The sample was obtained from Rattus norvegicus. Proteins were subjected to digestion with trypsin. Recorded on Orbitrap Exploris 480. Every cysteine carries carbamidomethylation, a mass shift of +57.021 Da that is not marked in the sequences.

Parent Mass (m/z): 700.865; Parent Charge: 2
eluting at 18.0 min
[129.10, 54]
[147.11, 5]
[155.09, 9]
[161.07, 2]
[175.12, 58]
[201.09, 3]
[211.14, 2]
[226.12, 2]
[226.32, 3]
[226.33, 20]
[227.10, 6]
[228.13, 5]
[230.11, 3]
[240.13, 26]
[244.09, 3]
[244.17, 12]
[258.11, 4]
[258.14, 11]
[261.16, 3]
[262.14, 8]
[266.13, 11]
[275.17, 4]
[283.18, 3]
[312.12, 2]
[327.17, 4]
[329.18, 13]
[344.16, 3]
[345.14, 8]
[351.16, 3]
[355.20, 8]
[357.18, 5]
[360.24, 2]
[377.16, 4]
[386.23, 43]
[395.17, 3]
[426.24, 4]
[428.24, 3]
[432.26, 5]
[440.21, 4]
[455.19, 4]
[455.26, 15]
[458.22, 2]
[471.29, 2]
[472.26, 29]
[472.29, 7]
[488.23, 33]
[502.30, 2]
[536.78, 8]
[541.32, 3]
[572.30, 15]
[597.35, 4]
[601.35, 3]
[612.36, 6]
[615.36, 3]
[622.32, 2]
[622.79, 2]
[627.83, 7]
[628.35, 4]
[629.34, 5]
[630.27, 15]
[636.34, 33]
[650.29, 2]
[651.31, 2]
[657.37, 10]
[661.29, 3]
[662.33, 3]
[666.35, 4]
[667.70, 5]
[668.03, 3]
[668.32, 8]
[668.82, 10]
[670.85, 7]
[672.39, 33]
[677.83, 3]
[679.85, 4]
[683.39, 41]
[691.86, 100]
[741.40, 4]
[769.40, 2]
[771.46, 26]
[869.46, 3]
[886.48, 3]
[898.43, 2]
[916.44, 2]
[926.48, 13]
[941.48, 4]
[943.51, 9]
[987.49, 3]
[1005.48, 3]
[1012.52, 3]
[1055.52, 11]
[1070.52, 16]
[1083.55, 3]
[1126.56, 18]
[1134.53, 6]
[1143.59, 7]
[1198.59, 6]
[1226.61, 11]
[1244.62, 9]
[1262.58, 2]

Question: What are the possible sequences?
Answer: EKAEGDAAALNRR (confidence 99%)

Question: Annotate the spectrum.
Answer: [(175.12, "y1+"), (771.46, "y7+"), (386.23, "y7++"), (886.48, "y8+"), (943.51, "y9+"), (472.26, "y9++"), (536.78, "y10++"), (1143.59, "y11+"), (572.30, "y11++"), (636.34, "y12++"), (258.14, "b2+"), (329.18, "b3+"), (458.22, "b4+"), (630.27, "b6+"), (1070.52, "b11+"), (1226.61, "b12+"), (428.24, "y3-NH3+"), (541.32, "y4-NH3+"), (612.36, "y5-NH3+"), (683.39, "y6-NH3+"), (869.46, "y8-NH3+"), (926.48, "y9-NH3+"), (1055.52, "y10-NH3+"), (1126.56, "y11-NH3+"), (627.83, "y12-NH3++"), (240.13, "b2-H2O+"), (440.21, "b4-H2O+"), (691.86, "precursor-H2O++"), (201.09, "internal AE"), (228.13, "internal LN"), (244.09, "internal GDA"), (258.11, "internal AEG")]

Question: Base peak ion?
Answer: The peak at m/z 691.86 comes from precursor-H2O++, that is, the whole peptide after loss of water.